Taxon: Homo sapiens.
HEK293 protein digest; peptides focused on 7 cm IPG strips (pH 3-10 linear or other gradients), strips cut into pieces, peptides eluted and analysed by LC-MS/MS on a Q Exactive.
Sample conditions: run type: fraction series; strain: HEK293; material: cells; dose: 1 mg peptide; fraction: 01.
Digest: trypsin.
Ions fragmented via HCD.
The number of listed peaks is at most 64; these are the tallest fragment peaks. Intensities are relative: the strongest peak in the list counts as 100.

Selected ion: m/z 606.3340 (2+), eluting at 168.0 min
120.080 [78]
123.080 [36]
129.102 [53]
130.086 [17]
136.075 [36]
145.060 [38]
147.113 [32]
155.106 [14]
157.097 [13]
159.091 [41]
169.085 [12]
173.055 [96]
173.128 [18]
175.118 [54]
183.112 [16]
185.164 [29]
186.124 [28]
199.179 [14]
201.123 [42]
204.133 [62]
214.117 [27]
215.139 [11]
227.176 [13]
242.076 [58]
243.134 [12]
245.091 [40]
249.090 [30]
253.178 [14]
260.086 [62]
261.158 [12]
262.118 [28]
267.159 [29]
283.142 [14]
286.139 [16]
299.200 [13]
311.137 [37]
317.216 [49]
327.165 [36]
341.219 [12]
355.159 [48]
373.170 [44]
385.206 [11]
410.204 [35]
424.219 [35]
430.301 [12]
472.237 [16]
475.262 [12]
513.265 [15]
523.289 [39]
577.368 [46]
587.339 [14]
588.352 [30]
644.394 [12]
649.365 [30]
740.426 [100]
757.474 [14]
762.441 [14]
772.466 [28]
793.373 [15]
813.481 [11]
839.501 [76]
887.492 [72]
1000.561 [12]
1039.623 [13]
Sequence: [+43.0058]-ESLVYFLIGK (99%)
PTMs: carbamylation on the N-terminus; Monoisotopic mass: 1210.6598 Da; Mass error: -5.2 ppm; Share of listed intensity explained: 62%; Order taken from the database: none
Peak annotations: 120.080 immonium F, 129.102 y1-H2O, 130.086 y1-NH3, 136.075 immonium Y, 145.060 a1, 147.113 y1, 173.055 b1, 173.128 SL-CO internal, 183.112 SL-H2O internal, 186.124 y2-H2O, 199.179 LI-CO internal, 201.123 SL internal, 204.133 y2, 227.176 LI internal, 242.076 b2-H2O, 260.086 b2, 261.158 FL internal, 283.142 YF-CO internal, 311.137 YF internal, 317.216 y3, 355.159 b3-H2O, 373.170 b3, 410.204 VYF internal, 424.219 YFL internal, 430.301 y4, 472.237 b4, 523.289 LVYF internal, 577.368 y5, 740.426 y6, 839.501 y7, 1039.623 y9